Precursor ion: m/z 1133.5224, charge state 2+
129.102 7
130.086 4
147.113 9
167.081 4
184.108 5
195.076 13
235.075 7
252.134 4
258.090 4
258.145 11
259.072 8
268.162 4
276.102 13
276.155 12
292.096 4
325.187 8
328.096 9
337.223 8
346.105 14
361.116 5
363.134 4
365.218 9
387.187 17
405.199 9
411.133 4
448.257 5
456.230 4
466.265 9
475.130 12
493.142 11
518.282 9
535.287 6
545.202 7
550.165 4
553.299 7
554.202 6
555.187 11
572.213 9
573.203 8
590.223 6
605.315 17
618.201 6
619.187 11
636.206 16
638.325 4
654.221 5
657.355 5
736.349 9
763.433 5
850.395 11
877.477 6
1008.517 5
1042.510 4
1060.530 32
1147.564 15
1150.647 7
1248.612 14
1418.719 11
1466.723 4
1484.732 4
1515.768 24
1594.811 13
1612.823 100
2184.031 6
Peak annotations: y(1)+ +K = 147.113; y(2)+ +E = 276.155; y(3)+ +E = 405.199; y(4)+ +I = 518.282; y(5)+ +S = 605.315; y(6)+ +M = 736.349; y(7)+ +N = 850.395; y(9)+ +PL = 1060.530; y(10)+ +S = 1147.564; y(11)+ +T = 1248.612; y(13)+ +GL = 1418.719; y(14)+ +P = 1515.768; y(15)+ +P = 1612.823; b(2)+ +QM(ox) = 276.102; b(3)+ +S = 363.134; b(6)+ +M(ox)GS = 654.221; y(1)-H2O+ = 129.102; y(1)-NH3+ = 130.086; y(2)-H2O+ = 258.145; y(3)-H2O+ = 387.187; y(15)-H2O+ = 1594.811; b(2)-H2O+ = 258.090; b(2)-NH3+ = 259.072; b(3)-NH3+ = 346.105; b(4)-NH3+ = 493.142; b(5)-NH3+ = 550.165; b(6)-CH4SO+ = 590.223; b(6)-H2O+ = 636.206; internal-M(ox)S = 235.075; internal-PPG = 252.134; internal-SM(ox)G = 292.096; internal-PLN = 325.187; internal-PPGL = 365.218; internal-PLNM = 456.230; internal-PPGLT = 466.265; internal-PPGLTS = 553.299
Peptide candidates:
#1 QM(ox)SM(ox)GSPPGLTSPLNMSIEEK 0.99
Theoretical neutral mass: 2265.0327 Da; Precursor error: -1.1 ppm; Share of listed intensity explained: 71%; Backbone bonds with an ion: 15 of 20; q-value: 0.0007; Order not shown by the fragments: Q1-M2, M4-S6, G9-L10, P13-L14

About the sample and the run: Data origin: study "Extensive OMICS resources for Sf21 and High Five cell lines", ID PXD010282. Organisms in this study: Spodoptera frugiperda and Trichoplusia ni. Conditions of this sample: strain: Sf21; material: cells; extract: tryptic peptides, high pH reversed-phase prefractionated; method: MaxQuant Andromeda peak list, HCD FTMS. The protease used was trypsin. Fragment peaks have been charge-reduced to 1+ wherever their charge could be determined.